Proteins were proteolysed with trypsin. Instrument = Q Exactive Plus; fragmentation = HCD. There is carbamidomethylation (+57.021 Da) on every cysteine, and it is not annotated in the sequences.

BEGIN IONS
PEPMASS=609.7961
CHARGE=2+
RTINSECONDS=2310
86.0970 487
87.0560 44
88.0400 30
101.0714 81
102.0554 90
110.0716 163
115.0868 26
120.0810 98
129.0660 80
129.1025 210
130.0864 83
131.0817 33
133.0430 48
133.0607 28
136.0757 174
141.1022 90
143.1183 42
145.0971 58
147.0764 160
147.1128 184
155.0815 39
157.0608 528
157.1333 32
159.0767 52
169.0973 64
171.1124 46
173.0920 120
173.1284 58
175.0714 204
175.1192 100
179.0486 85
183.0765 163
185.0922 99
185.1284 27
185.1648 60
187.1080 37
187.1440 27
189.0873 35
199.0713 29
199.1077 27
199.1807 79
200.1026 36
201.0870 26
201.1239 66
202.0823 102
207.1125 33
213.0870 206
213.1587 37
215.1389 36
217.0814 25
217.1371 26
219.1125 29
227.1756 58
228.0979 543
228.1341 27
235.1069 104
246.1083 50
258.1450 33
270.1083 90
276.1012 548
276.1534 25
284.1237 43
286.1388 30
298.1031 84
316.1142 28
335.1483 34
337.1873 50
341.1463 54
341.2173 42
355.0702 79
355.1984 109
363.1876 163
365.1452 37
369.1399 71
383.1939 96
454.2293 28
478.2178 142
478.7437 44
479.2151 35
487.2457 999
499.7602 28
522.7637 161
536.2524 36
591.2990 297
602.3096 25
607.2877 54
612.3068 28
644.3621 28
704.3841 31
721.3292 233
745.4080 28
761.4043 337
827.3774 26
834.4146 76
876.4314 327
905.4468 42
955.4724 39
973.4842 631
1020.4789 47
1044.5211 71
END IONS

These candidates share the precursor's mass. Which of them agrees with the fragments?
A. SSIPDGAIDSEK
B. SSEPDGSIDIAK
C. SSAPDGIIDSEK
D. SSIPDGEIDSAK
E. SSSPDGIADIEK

The answer is SSAPDGIIDSEK, option C. The counts of b and y ions that match are 8 for A, 4 for B, 14 for C, 4 for D and 6 for E.

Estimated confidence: near certain
What each peak is: Imm-L/I (86.10), Imm-D (88.04), Imm-E (102.06), y1-H2O (129.10), y1-NH3 (130.09), SA-CO internal (131.08), AP-CO internal (141.10), GI-CO internal (143.12), a2 (147.08), y1 (147.11), b2-H2O (157.06), SA internal (159.08), AP internal (169.10), GI internal (171.11), b2 (175.07), PD-CO internal (185.09), SE-CO internal (189.09), SE-H2O internal (199.07), II-CO internal (199.18), PD internal (213.09), SE internal (217.08), II internal (227.18), b3-H2O (228.10), b3 (246.11), y2-H2O (258.15), PDG internal (270.11), y2 (276.15), APD internal (284.12), DGI internal (286.14), APDG internal (341.15), y3 (363.19), PDGI internal (383.19), y4 (478.22), y9 2+ (487.25), y10 2+ (522.76), y5 (591.30), y6 (704.38), y7 (761.40), y8 (876.43), y9-H2O (955.47), y9 (973.48), y10 (1044.52)